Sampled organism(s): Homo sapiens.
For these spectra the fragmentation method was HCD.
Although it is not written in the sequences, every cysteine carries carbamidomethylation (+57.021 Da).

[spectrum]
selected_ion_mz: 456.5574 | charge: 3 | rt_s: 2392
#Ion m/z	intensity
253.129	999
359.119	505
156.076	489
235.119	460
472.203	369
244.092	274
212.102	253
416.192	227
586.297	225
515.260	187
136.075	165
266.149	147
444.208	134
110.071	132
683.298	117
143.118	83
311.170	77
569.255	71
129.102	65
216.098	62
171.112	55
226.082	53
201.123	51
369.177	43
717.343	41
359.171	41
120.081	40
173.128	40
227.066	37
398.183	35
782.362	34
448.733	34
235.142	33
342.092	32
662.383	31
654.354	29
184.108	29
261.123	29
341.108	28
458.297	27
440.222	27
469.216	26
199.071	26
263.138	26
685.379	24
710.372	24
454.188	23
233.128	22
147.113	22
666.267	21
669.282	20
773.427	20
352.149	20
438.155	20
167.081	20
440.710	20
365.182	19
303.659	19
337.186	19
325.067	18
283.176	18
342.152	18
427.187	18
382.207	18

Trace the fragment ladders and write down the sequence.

With a charge of 3+, the precursor at m/z 456.5574 amounts to 1366.650 Da as a neutral molecule.

y series from the C-terminal end, starting value H2O + H+ (19.018):
y1 156.076: +137.058 = H
y2 253.129: +97.053 = P
y3 416.192: +163.063 = Y
y4 515.260: +99.068 = V
y5 586.297: +71.037 = A
Delta (MH+ - last y): 781.36 = a gap that this step does not resolve

Starting from a proton (1.007), the b series reads from the N-terminus:
b2 244.092: +243.085 = a gap, perhaps D + Q, or E + N, or G + W
b3 359.119: +115.027 = D
b4 472.203: +113.084 = L/I
b5 569.255: +97.052 = P
b6 683.298: +114.043 = N
b7 782.362: +99.064 = V

Sequence with mass gaps: [243.085]DLPNVAVYPH. L = Leu or Ile.

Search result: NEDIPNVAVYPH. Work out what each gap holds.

Gap 243.085 -> NE (243.086)
Its calculated mass is 1366.652 Da, and the precursor gives 1366.650.

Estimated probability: 99%
Labelled peaks:
110.071 → Imm-H
136.075 → Imm-Y
143.118 → int(VA-CO)
156.076 → y1
171.112 → int(VA)
184.108 → int(PN-CO)
212.102 → int(PN)
216.098 → a2
226.082 → b2-H2O
227.066 → b2-NH3
233.128 → int(YP-CO)
235.119 → y2-H2O
235.142 → int(VY-CO)
244.092 → b2
253.129 → y2
261.123 → int(YP)
263.138 → int(VY)
311.170 → int(PNV)
337.186 → y9³⁺
341.108 → b3-H2O
342.092 → b3-NH3
359.119 → b3
382.207 → int(PNVA)
398.183 → y3-H2O
416.192 → y3
440.222 → y8-NH3²⁺
444.208 → a4
448.733 → y8²⁺
454.188 → b4-H2O
472.203 → b4
515.260 → y4
569.255 → b5
586.297 → y5
666.267 → b6-NH3
683.298 → b6
782.362 → b7